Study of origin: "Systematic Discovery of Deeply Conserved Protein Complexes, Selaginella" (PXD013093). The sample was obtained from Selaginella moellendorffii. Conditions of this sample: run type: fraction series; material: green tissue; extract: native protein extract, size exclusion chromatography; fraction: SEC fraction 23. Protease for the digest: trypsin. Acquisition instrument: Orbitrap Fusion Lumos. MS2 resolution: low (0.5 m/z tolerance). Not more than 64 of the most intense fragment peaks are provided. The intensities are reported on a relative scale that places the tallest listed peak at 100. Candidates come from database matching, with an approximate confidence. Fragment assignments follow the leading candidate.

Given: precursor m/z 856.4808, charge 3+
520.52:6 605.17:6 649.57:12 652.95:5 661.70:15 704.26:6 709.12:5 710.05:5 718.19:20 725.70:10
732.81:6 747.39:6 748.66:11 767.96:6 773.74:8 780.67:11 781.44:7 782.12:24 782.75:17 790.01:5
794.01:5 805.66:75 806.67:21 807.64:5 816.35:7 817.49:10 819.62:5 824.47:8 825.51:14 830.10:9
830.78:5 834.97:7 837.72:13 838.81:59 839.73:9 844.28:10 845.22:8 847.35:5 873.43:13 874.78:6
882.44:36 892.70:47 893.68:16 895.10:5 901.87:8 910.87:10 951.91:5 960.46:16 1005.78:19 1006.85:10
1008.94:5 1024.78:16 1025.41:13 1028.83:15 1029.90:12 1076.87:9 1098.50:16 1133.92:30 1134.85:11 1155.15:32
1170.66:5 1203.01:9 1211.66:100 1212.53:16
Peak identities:
mz,ion
520.52,y4
649.57,y5
748.66,y6
805.66,y7
892.70,y8
1005.78,y9
1076.87,y10
1133.92,y11
605.17,b11++
661.70,b12++
718.19,b13++
782.12,b15++
838.81,b16++
882.44,b17++
910.87,b18++
960.46,b19++
1024.78,b20++
1098.50,b21++
1211.66,b23++
709.12,b13-H2O++
901.87,b18-H2O++
806.67,y7 isotope
893.68,y8 isotope
1006.85,y9 isotope
1134.85,y11 isotope
Best match: IGHLGFVNELQLLGALSGVEM[Oxidation]ILK 0.99
Modifications: oxidation on M21 | Precursor error: +0.5 ppm | Intensity explained: 63% | Bonds covered: 12 of 23 | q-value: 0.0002 | Order taken from the database: I1-Q11